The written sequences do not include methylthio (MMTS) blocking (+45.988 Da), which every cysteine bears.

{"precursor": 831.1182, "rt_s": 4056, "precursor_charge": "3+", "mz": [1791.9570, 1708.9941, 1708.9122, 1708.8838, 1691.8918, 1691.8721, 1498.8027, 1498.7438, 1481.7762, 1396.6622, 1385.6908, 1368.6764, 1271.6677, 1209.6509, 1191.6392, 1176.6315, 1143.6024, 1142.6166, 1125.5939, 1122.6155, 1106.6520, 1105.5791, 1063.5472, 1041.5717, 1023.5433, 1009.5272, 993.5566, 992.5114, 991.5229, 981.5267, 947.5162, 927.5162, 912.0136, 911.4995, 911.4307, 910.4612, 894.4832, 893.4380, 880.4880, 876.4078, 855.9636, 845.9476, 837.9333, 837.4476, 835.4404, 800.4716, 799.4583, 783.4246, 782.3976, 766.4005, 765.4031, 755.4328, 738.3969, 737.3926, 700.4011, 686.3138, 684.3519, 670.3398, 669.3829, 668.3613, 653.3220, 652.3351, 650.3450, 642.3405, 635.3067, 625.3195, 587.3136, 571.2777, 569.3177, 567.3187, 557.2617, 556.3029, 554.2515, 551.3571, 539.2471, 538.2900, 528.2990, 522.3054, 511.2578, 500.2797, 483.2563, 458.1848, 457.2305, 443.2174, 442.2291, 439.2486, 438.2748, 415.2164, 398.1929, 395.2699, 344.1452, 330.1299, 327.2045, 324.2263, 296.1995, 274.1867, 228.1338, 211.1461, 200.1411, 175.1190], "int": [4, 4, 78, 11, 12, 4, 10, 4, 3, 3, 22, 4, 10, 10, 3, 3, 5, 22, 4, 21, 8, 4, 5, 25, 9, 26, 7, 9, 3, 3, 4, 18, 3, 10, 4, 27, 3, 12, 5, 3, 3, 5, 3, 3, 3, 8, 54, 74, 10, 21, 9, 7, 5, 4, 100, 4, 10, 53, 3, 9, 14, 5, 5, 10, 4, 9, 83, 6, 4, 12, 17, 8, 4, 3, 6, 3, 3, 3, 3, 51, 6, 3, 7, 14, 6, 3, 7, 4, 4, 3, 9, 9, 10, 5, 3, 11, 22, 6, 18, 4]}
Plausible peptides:
#1 NIVDDLIPLLNETNQVISPEVR	almost certain
Modified residues: none
Elemental formula: C109H183N29O37
Monoisotopic mass: 2490.3330 Da
Precursor mass error: -0.1 ppm
Share of listed intensity explained: 78%
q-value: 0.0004
Taxon: Trypanosoma brucei
Neutral mass: 2490.333 Da
Ions assigned: y1+ +R 175.1190; y2+ +V 274.1867; y4+ +PE 500.2797; y5+ +S 587.3136; y6+ +I 700.4011; y7+ +V 799.4583; y8+ +Q 927.5162; y9+ +N 1041.5717; y10+ +T 1142.6166; y11+ +E 1271.6677; y12+ +N 1385.6908; y13+ +L 1498.8027; y15+ +PL 1708.9122; y16++ +I 911.4995; b2+ +NI 228.1338; b3+ +V 327.2045; b4+ +D 442.2291; b5+ +D 557.2617; b6+ +L 670.3398; b7+ +I 783.4246; b8+ +P 880.4880; b9+ +L 993.5566; b10+ +L 1106.6520; b16+ 1791.9570; y4-NH3+ 483.2563; y5-H2O+ 569.3177; y9-H2O+ 1023.5433; y10-NH3+ 1125.5939; y12-NH3+ 1368.6764; y12-H2O++ 684.3519; y13-NH3+ 1481.7762; y15-NH3+ 1691.8918; y15-H2O++ 845.9476; b5-H2O+ 539.2471; b6-H2O+ 652.3351; b6-NH3+ 653.3220; b7-H2O+ 765.4031; b7-NH3+ 766.4005; a2+ 200.1411; a6+ 642.3405; a7+ 755.4328; int IP 211.1461; int LIP 324.2263; int VDD 330.1299; int DDL 344.1452; int PLLN 438.2748; int DLIP 439.2486; int IVDD 443.2174; int DDLI 457.2305; int PLLNE 567.3187; int PLLNET 668.3613; y7+ isotope 800.4716; y16++ isotope 912.0136; y10+ isotope 1143.6024

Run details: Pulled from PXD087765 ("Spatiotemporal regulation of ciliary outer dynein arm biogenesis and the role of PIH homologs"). The sample under study is from Trypanosoma brucei. YFP-IC1 captured on GFP-Trap beads (BioID2 baits on streptavidin beads); on-bead TCEP reduction, MMTS alkylation, overnight trypsin digestion, desalting; LC-MS/MS on TripleTOF 5600. Sample details: genotype: PIH1D1 RNAi knockdown. Digest: trypsin. Data were collected on TripleTOF 5600.